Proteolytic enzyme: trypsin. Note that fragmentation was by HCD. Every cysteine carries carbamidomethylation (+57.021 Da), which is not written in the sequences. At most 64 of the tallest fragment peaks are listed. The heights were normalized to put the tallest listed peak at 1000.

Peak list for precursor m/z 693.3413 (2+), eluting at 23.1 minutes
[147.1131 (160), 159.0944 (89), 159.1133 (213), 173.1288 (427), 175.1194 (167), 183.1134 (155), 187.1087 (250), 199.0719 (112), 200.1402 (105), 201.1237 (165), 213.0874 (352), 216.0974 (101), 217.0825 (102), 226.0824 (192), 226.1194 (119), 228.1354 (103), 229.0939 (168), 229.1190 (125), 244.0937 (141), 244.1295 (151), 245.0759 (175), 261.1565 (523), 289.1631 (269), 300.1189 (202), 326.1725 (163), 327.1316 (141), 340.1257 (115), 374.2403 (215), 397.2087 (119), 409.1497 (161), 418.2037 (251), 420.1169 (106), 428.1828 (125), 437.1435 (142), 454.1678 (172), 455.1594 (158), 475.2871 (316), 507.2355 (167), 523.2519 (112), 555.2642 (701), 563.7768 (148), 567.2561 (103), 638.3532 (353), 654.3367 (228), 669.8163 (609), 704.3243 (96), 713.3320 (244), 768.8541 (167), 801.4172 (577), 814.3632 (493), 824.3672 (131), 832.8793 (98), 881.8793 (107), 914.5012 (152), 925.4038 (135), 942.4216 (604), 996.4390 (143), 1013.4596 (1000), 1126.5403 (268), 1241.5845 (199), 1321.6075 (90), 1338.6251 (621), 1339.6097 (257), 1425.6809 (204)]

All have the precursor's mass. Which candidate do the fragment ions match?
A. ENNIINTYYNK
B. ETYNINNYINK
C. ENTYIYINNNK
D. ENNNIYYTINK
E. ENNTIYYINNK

D
b and y ions matched in the spectrum: 3 for A, 4 for B, 3 for C, 8 for D and 4 for E.

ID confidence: 0.99
Fragment ions:
m/z 147.1131: y_1+
m/z 261.1565: y_2+
m/z 374.2403: y_3+
m/z 475.2871: y_4+
m/z 638.3532: y_5+
m/z 801.4172: y_6+
m/z 914.5012: y_7+
m/z 244.0937: b_2+
m/z 244.1295: y_2-NH3+
m/z 226.0824: b_2-H2O+
m/z 340.1257: b_3-H2O+
m/z 454.1678: b_4-H2O+
m/z 567.2561: b_5-H2O+
m/z 216.0974: a_2+
m/z 428.1828: internal YYT